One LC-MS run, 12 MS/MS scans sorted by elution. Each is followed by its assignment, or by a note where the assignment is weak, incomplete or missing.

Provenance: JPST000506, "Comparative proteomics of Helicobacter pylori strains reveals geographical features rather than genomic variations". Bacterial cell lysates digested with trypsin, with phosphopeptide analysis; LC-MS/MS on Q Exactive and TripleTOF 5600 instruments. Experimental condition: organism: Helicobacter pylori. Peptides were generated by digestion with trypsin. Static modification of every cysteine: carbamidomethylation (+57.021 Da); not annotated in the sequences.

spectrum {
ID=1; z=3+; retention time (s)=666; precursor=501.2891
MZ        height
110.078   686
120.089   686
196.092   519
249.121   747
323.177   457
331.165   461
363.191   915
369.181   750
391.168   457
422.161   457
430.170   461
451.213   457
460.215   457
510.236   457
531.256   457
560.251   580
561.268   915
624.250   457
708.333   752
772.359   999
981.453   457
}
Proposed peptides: no reliable match

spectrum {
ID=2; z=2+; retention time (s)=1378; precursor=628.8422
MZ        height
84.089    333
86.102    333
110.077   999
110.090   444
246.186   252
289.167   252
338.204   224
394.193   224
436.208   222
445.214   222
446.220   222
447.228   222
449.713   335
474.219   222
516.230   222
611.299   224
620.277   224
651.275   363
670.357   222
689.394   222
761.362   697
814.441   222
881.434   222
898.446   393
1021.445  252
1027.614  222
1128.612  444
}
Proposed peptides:
1) KTDELSSHLVK, 98%
Theoretical neutral mass: 1255.6772 Da | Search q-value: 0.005
Peaks accounted for: 246.186 y2; 449.713 b8++; 474.219 b4; 761.362 b7; 881.434 b8-NH3; 898.446 b8; 1128.612 y10

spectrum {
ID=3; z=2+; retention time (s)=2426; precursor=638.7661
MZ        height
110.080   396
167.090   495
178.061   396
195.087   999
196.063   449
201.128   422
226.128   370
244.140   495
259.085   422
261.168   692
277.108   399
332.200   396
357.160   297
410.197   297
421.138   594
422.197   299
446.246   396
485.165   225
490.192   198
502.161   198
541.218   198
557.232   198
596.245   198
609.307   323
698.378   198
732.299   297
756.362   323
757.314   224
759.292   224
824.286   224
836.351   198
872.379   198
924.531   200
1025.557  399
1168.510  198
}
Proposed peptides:
1) EM[Oxidation]QDFYDANK, 60%
2) something unlisted, 40%
Peaks accounted for: 259.085 b2-H2O; 332.200 y3; 502.161 b4-H2O; 872.379 y7

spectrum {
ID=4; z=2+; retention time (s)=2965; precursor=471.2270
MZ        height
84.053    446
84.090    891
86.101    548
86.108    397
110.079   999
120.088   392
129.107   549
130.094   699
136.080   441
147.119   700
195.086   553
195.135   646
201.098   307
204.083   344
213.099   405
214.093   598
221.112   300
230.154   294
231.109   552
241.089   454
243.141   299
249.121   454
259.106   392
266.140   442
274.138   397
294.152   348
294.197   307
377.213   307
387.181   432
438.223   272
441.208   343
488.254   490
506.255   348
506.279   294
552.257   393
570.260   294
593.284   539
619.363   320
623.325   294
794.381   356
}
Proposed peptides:
1) EEIEFM[Oxidation]K, 90%
Theoretical neutral mass: 940.4212 Da | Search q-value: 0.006
Peaks accounted for: 230.154 y2-CH4SO; 241.089 b2-H2O; 294.152 y2; 377.213 y3-CH4SO; 441.208 y3; 506.255 y4-CH4SO; 552.257 y4-H2O; 570.260 y4; 794.381 y6-H2O

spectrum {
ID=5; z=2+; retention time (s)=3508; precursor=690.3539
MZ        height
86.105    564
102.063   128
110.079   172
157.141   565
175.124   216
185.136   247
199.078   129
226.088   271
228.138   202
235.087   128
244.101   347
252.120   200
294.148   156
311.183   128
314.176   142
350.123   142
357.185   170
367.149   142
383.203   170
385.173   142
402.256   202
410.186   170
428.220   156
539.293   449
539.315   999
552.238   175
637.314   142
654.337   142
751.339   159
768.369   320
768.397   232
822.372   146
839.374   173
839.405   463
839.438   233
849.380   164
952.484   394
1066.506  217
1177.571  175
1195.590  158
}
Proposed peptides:
1) AIENLANDHNIR, 99%
Theoretical neutral mass: 1378.6953 Da | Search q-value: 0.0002
Peaks accounted for: 157.141 a2; 175.124 y1; 185.136 b2; 228.138 internal NL; 314.176 b3; 357.185 internal IEN; 402.256 y3; 428.220 b4; 539.315 y4; 637.314 y5-NH3; 654.337 y5; 751.339 y6-NH3; 768.369 y6; 822.372 y7-NH3; 839.405 y7; 952.484 y8; 1066.506 y9; 1177.571 y10-H2O; 1195.590 y10

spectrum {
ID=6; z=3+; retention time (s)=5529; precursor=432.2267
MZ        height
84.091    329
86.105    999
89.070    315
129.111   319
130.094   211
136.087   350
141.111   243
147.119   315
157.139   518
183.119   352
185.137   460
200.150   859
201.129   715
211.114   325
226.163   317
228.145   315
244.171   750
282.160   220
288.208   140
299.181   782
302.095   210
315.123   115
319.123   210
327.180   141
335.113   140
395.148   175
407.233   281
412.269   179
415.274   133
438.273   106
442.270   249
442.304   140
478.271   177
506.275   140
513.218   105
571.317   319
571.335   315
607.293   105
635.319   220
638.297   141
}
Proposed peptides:
1) AINLASSCAYPK, 99%
Theoretical neutral mass: 1293.6387 Da | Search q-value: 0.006
Peaks accounted for: 147.119 y1; 157.139 a2; 185.137 b2; 226.163 y2-H2O; 244.171 y2; 282.160 b3-NH3; 299.181 b3; 335.113 internal SSC; 395.148 internal CAY; 407.233 y3; 412.269 b4; 478.271 y4; 638.297 y5

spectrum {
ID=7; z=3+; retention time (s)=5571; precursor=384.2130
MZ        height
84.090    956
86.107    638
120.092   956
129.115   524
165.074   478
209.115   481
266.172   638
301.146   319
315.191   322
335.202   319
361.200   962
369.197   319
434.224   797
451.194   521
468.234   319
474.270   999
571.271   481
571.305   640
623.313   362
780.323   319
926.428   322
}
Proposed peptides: not identified

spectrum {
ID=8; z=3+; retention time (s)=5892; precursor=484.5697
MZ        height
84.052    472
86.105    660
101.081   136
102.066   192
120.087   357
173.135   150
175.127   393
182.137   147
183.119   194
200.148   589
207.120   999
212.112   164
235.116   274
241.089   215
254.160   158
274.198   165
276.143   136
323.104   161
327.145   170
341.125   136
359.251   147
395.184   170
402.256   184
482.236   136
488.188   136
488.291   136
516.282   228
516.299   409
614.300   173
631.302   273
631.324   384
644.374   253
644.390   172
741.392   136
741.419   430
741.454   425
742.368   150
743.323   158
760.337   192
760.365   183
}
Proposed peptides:
1) SFQESLEDNQVR, 99%
Theoretical neutral mass: 1450.6688 Da | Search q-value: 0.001
Peaks accounted for: 175.127 y1; 207.120 a2; 235.116 b2; 274.198 y2; 402.256 y3; 516.282 y4; 614.300 y5-NH3; 631.324 y5; 742.368 y6-H2O; 743.323 y6-NH3; 760.365 y6

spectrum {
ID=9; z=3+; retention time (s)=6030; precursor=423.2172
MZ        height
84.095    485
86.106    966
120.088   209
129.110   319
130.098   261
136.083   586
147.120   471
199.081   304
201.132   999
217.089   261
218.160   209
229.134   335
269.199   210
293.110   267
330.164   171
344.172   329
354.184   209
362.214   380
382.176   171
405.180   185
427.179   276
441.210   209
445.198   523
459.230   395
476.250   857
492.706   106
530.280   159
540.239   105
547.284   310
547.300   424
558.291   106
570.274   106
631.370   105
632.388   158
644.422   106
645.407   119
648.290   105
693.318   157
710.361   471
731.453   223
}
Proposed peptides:
1) DIDTLYANSGAK, 90%
Theoretical neutral mass: 1266.6092 Da | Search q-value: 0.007
Peaks accounted for: 147.120 y1; 201.132 a2; 218.160 y2; 362.214 y4; 427.179 b4-H2O; 445.198 b4; 459.230 y5-NH3; 476.250 y5; 530.280 y6-NH3; 547.284 y6; 558.291 b5; 693.318 y7-NH3; 710.361 y7

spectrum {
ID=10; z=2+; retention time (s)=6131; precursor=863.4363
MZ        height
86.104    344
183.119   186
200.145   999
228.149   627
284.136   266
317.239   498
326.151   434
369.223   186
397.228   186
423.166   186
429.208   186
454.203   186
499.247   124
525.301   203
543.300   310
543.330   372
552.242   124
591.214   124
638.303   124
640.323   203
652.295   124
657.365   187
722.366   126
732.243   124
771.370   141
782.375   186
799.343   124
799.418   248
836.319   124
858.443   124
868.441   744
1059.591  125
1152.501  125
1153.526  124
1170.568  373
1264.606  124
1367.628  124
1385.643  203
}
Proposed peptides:
1) NLISQSTNPNNPEGLK, 90%
Theoretical neutral mass: 1724.8693 Da | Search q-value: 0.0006
Peaks accounted for: 200.145 a2; 525.301 y5-H2O; 543.300 y5; 552.242 internal PNNPE; 640.323 y6-NH3; 657.365 y6; 771.370 y7; 858.443 b8; 868.441 y8; 1153.526 y11-NH3; 1170.568 y11; 1367.628 y13-H2O; 1385.643 y13

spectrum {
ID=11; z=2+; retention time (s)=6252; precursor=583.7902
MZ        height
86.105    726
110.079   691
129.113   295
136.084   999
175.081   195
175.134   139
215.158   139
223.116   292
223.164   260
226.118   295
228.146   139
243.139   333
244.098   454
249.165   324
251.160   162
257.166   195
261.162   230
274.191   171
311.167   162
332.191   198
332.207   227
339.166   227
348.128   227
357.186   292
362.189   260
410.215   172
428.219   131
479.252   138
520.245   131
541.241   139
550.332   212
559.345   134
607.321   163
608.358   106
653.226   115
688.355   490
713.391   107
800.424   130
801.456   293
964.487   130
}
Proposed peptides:
1) DSYIENIANK, 99%
Theoretical neutral mass: 1165.5615 Da | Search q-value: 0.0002
Peaks accounted for: 243.139 y2-H2O; 261.162 y2; 332.191 y3; 348.128 b3-H2O; 688.355 y6; 801.456 y7; 964.487 y8

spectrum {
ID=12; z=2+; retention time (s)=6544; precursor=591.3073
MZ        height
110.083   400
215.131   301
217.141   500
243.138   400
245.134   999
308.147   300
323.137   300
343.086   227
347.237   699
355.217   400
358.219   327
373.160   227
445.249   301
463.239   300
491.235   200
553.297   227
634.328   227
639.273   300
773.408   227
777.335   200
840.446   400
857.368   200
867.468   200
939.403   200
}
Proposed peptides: none found